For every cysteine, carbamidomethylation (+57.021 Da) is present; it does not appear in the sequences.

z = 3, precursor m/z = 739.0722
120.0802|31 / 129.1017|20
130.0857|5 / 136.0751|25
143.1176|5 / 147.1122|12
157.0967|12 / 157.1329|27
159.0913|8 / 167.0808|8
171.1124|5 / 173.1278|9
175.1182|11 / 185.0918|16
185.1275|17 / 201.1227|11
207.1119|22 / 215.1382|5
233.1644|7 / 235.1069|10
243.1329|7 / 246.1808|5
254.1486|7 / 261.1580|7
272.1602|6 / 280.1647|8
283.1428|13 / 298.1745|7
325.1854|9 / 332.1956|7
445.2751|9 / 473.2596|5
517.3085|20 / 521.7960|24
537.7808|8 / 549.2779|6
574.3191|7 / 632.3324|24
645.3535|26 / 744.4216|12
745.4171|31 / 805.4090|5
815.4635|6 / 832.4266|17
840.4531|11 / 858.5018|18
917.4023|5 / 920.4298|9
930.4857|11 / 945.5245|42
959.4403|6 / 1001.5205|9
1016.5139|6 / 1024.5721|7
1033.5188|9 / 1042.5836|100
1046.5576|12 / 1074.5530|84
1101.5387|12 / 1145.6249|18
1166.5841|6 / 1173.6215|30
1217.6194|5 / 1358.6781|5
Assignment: SFASRPSVLEVPSLLDTQLR
Estimated probability: 0.99
PTMs: none
Formula: C98H163N27O31
Precursor error: -2.7 ppm
Bond coverage: 11 of 19
Neutral mass: 2214.195 Da
Residues whose order the peaks leave open: S1-F2, A3-R5, P6-V8, P12-S13, T17-L19
What each peak is:
  120.08 imm F
  157.10 PS-CO internal
  167.08 PS-H2O internal
  173.13 SL-CO internal
  175.12 y1
  185.09 PS internal
  201.12 SL internal
  207.11 a2
  215.14 LE-CO internal
  235.11 b2
  243.13 LE internal
  280.16 PSL-H2O internal
  298.17 PSL internal
  473.26 b9 2+
  517.31 y4
  521.80 y9 2+
  537.78 b10 2+
  549.28 b5
  632.33 y5
  745.42 y6
  832.43 b8
  858.50 y7
  1024.57 y9-H2O
  1042.58 y9
  1046.56 a10
  1074.55 b10
  1145.62 a11
  1173.62 b11
Likely interfering peptide: ALSAVESAKEDIADAVAEAQVK [z=3] - y1 147.11, b2 185.13, y2 246.18, b3 272.16, y4 445.28, y5 574.32, y6 645.35, y7 744.42, y8 815.46, y9 930.49, y10 1001.52, b11 1101.54, y13 1358.68

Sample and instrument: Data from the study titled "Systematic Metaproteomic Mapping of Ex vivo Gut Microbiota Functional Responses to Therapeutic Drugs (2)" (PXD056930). Recorded for this sample: organism: human gut metagenome; material: feces (ex vivo cultured gut microbiota). Digest: trypsin. The instrument in this experiment was Orbitrap Exploris 480; ions were fragmented by HCD.